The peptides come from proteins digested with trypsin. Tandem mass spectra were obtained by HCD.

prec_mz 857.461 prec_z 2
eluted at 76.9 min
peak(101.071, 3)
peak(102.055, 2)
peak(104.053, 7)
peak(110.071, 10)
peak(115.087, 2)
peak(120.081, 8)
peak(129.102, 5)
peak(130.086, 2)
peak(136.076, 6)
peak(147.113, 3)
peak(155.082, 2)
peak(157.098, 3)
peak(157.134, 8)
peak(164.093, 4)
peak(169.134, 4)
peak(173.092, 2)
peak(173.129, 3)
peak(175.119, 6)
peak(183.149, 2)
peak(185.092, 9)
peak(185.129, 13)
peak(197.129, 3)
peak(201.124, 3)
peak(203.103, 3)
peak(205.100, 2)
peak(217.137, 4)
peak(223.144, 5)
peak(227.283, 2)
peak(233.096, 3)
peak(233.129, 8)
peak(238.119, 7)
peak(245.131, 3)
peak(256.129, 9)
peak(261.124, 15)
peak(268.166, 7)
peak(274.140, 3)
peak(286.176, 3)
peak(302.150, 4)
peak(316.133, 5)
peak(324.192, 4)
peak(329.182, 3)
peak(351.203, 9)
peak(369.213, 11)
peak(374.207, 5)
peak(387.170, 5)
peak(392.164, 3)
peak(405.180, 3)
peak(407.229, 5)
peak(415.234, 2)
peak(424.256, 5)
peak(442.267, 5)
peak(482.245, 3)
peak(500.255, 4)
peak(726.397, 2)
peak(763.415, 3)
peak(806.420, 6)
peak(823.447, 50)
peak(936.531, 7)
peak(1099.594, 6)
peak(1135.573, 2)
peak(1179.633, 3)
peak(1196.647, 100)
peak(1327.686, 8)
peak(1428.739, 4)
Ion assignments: y1 +R (175.119); y6 (726.397); y7 +P (823.447); y8 +I (936.531); y9 +Y (1099.594); y10 +P (1196.647); y11 +M (1327.686); y12 +T (1428.739); b2 +IA (185.129); b3 +T (286.176); y7-NH3 (806.420); b3-H2O (268.166); b4-H2O (369.213); b5-H2O (500.255); a2 (157.134); int PG (155.082); int AT (173.092); int LS-CO (173.129); int TT-H2O (185.092); int LS (201.124); int TT (203.103); int TM-CO (205.100); int TM (233.096); int PY-CO (233.129); int ATT-H2O (256.129); int PY (261.124); int ATT (274.140); int PGF (302.150); int PYI (374.207); int MPY (392.164); int ATTM (405.180); int IPGF (415.234); immonium M (104.053); immonium F (120.081); immonium Y (136.076)
Putative IDs:
1. IATTMPYIPGFLSFR (0.99)
Modified residues: none | Monoisotopic mass: 1712.8960 Da | Share of listed intensity explained: 74% | Bonds covered: 9 of 14 | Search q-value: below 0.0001 | Observed mass: 1712.907 Da